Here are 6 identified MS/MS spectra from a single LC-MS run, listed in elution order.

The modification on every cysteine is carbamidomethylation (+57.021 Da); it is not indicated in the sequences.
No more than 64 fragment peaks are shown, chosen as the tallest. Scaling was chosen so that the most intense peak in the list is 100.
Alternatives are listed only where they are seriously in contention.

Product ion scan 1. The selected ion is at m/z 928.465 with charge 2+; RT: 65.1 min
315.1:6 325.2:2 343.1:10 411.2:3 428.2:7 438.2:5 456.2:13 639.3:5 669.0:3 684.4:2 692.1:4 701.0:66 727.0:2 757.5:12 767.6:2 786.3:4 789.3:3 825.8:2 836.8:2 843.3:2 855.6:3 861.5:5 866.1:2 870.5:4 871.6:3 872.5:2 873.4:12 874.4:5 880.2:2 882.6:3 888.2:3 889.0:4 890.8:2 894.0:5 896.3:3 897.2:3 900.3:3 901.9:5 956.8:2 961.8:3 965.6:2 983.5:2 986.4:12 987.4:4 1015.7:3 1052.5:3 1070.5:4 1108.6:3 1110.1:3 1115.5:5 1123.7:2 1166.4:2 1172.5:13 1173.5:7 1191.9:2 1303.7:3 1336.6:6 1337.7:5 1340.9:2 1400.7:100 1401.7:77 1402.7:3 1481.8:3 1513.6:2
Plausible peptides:
  ITGAIPMGELSM(+15.99)YTLSR | secure
Explained peaks: 315.1 a4 | 325.2 b4-H2O | 343.1 b4 | 428.2 a5 | 438.2 b5-H2O | 456.2 b5 | 639.3 y5 | 684.4 b7 | 701.0 y12++ | 757.5 y13++ | 786.3 y6 | 870.5 b9 | 871.6 b9 isotope | 873.4 y7 | 874.4 y7 isotope | 965.6 b10-H2O | 983.5 b10 | 986.4 y8 | 987.4 y8 isotope | 1052.5 b11-H2O | 1070.5 b11 | 1115.5 y9 | 1172.5 y10 | 1173.5 y10 isotope | 1400.7 y12 | 1401.7 y12 isotope | 1513.6 y13

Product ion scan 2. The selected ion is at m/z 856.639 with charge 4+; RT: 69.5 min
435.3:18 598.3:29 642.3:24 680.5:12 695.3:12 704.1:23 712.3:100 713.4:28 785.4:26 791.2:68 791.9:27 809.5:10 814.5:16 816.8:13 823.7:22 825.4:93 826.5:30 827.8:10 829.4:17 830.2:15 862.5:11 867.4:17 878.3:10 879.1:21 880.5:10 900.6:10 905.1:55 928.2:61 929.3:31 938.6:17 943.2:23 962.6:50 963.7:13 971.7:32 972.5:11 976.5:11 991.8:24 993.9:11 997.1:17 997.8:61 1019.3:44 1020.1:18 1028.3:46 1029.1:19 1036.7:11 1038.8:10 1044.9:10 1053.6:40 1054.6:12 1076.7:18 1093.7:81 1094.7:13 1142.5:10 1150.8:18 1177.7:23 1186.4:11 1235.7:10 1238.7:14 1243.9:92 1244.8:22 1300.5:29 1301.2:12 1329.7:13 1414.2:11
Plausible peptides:
  YFHRPADGSEVM(+15.99)YDAVSIMNADILNYCQK | secure
Explained peaks: 435.3 y3 | 598.3 y4 | 704.1 b12++ | 712.3 y5 | 713.4 y5 isotope | 791.2 b21+++ | 825.4 y6 | 826.5 y6 isotope | 867.4 b23+++ | 878.3 b15++ | 905.1 b24+++ | 928.2 y16++ or b16++ | 938.6 y7 | 962.6 b17-H2O++ | 971.7 b17++ | 1019.3 b18-H2O++ | 1028.3 b18++ | 1038.8 y27+++ | 1053.6 y8 | 1054.6 y8 isotope | 1093.7 b19++ | 1142.5 b10-H2O | 1150.8 b20++ | 1186.4 b21++ | 1238.7 y10 | 1243.9 b22++ | 1300.5 b23++

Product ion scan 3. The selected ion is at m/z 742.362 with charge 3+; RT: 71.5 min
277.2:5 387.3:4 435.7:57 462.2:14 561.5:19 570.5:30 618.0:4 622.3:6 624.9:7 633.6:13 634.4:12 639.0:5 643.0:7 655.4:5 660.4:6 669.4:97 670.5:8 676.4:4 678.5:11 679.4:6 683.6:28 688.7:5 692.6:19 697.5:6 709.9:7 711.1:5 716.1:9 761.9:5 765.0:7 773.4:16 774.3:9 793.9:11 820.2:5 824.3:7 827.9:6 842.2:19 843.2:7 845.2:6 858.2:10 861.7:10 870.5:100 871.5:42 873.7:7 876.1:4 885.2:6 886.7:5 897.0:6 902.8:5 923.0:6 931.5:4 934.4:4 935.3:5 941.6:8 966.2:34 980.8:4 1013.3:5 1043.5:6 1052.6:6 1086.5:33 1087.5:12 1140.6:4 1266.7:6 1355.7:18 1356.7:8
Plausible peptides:
  YLSEEGYPFPTAPPVDPFAK | secure
Explained peaks: 277.2 b2 | 387.3 y7++ | 435.7 y8++ | 462.2 y4 | 561.5 y11-H2O++ | 570.5 y11++ | 622.3 b5 | 633.6 b11-H2O++ | 669.4 b12-H2O++ | 676.4 y6 | 678.5 b12++ | 683.6 y13-H2O++ | 692.6 y13++ | 773.4 y7 | 774.3 y7 isotope | 793.9 y15-NH3++ or y15-H2O++ | 824.3 b7-H2O | 842.2 b7 | 843.2 b7 isotope | 858.2 y16-H2O++ | 870.5 y8 | 871.5 y8 isotope | 941.6 y9 | 966.2 y18-H2O++ | 1086.5 b9 | 1087.5 b9 isotope | 1355.7 b12 | 1356.7 b12 isotope

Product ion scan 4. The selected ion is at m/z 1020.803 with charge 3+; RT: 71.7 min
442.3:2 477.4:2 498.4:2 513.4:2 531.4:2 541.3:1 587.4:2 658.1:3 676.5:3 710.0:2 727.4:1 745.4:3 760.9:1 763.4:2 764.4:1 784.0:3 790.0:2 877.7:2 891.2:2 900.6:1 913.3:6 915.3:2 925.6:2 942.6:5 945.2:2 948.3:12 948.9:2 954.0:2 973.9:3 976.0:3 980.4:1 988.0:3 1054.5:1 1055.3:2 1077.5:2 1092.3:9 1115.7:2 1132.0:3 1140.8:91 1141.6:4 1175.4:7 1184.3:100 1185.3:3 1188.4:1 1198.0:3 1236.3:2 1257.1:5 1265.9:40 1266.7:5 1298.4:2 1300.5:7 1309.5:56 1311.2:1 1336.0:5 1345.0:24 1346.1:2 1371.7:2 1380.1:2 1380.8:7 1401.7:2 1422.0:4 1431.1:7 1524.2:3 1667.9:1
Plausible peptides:
  VTTAASYSPDQDAGFLQMHDFFQQDLK | probable
Explained peaks: 763.4 b8-H2O | 877.7 y14++ | 925.6 y7 | 942.6 b18++ | 948.3 y25-H2O+++ | 988.0 y26+++ | 1092.3 y18++ | 1140.8 y19++ | 1184.3 y20++ | 1265.9 y21++ | 1309.5 y22++ | 1345.0 y23++ | 1380.1 y24++

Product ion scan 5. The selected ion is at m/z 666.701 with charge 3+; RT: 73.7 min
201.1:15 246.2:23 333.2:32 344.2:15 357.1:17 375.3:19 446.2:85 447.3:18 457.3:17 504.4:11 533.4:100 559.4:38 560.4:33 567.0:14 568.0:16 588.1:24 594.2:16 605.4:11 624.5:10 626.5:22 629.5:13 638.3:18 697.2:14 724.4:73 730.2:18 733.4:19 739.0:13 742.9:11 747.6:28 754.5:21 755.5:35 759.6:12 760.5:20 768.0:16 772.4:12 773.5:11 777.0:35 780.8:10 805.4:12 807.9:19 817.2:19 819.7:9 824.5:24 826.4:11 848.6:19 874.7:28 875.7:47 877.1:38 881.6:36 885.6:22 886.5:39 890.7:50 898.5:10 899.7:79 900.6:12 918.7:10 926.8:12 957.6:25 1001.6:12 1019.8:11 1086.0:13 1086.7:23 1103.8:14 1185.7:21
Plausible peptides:
  TVFGVTTVLTMTTLSISAR | secure
Explained peaks: 201.1 b2 | 246.2 y2 | 333.2 y3 | 446.2 y4 | 447.3 y4 isotope | 504.4 b5 | 533.4 y5 | 567.0 b11-H2O++ | 605.4 b6 | 626.5 b12++ | 724.4 b14-H2O++ | 733.4 b14++ | 747.6 y7 | 768.0 b15-H2O++ | 777.0 b15++ | 805.4 b8 | 824.5 b16-H2O++ | 826.4 y16++ | 848.6 y8 | 877.1 b17++ | 899.7 y17++ | 918.7 b9 | 1001.6 b10-H2O | 1019.8 b10

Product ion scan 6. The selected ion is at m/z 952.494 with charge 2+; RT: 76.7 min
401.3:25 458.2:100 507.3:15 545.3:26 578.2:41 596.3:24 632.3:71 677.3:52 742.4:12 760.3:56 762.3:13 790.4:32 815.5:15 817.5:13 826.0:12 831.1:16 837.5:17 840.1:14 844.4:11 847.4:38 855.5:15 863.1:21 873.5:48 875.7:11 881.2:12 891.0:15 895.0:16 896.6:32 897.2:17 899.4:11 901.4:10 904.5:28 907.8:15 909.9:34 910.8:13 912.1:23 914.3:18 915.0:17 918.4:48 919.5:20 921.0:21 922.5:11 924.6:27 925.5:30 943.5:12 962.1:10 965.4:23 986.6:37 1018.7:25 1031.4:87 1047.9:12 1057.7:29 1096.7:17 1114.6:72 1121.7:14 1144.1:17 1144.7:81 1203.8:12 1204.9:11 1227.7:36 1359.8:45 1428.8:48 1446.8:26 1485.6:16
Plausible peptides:
  (-17.03)-QTFFAVIGALLQSSGPER | secure
Source protein: Large ribosomal subunit protein mL44 (Mrpl44, Q9CY73)
Explained peaks: 401.3 y3 | 458.2 y4 | 507.3 b4 | 545.3 y5 | 578.2 b5 | 632.3 y6 | 677.3 b6 | 742.4 y7-H2O | 760.3 y7 | 790.4 b7 | 847.4 b8 | 855.5 y8-H2O | 873.5 y8 | 897.2 y17++ | 901.4 b9-NH3 | 918.4 b9 | 919.5 b9 isotope | 943.5 precursor-H2O++ | 986.6 y9 | 1031.4 b10 | 1057.7 y10 | 1114.6 y11 | 1144.7 b11 | 1227.7 y12 | 1359.8 b13 | 1428.8 b14-H2O | 1446.8 b14

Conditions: Organisms in this study: Mus musculus and Rattus norvegicus. Protein cleavage by trypsin. Tandem mass spectra were obtained by CID. Low-resolution MS/MS; allow 0.5 m/z on fragment masses.